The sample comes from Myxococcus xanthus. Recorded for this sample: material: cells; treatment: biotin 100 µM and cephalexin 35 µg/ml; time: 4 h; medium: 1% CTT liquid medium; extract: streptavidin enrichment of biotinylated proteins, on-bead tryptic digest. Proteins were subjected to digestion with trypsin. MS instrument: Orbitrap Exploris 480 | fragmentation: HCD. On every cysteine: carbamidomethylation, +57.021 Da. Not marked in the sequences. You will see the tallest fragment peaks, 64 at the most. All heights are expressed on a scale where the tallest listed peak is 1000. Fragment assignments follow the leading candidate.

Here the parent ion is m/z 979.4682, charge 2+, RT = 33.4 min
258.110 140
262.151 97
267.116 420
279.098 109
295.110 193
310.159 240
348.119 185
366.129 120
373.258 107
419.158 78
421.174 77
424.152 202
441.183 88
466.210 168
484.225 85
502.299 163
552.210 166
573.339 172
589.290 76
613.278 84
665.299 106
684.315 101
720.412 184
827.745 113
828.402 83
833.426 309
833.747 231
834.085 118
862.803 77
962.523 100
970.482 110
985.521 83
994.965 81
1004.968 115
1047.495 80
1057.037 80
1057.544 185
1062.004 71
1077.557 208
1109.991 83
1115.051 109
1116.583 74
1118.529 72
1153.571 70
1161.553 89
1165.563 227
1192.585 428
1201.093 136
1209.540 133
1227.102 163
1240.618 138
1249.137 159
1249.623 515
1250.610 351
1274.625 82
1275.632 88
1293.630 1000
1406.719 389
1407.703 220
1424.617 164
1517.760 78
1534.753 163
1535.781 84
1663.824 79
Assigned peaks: 373.258 [y(3) +VVR]; 502.299 [y(4) +E]; 573.339 [y(5) +A]; 720.412 [y(6) +F]; 962.523 [y(8) +EL]; 1077.557 [y(9) +D]; 1192.585 [y(10) +D]; 1293.630 [y(11) +T]; 1406.719 [y(12) +L]; 1534.753 [y(13) +Q]; 1663.824 [y(14) +E]; 295.110 [b(2) +MY]; 424.152 [b(3) +E]; 552.210 [b(4) +Q]; 665.299 [b(5) +L]; 1275.632 [y(11)-H2O]; 1517.760 [y(13)-NH3]; 267.116 [a(2)]; 258.110 [internal-EQ]; 421.174 [internal-YEQ]
Sequence: MYEQLTDDELFAEVVR
Estimated confidence: almost certain, 99%
Other contenders: none found
Modifications: none
Chemical formula: C86H132N20O30S
Calculated mass: 1956.9139 Da
Intensity explained: 42%
Bonds covered: 11 of 15
Order not fixed by the main ion series: M1-Y2, E9-L10, V14-R16